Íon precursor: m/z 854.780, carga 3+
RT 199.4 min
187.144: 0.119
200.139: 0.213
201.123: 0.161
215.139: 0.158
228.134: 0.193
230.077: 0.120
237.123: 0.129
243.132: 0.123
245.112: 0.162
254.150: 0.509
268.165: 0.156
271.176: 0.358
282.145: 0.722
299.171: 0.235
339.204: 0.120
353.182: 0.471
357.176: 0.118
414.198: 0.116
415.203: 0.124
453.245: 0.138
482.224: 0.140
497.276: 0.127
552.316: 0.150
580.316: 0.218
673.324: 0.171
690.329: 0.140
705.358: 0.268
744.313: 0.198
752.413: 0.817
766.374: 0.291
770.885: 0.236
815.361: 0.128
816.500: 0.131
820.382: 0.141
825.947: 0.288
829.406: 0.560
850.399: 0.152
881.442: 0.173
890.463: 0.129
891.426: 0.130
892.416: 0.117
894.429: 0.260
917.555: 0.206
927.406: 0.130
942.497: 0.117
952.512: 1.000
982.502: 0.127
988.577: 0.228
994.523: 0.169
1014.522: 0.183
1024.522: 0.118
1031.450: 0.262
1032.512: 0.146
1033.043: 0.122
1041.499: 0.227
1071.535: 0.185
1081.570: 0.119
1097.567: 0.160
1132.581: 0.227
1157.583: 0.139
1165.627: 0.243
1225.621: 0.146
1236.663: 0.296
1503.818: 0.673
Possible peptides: not identified

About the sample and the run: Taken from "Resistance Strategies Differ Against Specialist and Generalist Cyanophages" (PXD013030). Sample details: organism: Synechococcus; treatment: cyanophage infection. The digest was prepared with trypsin. The instrument in this experiment was Q Exactive; ions were fragmented by HCD.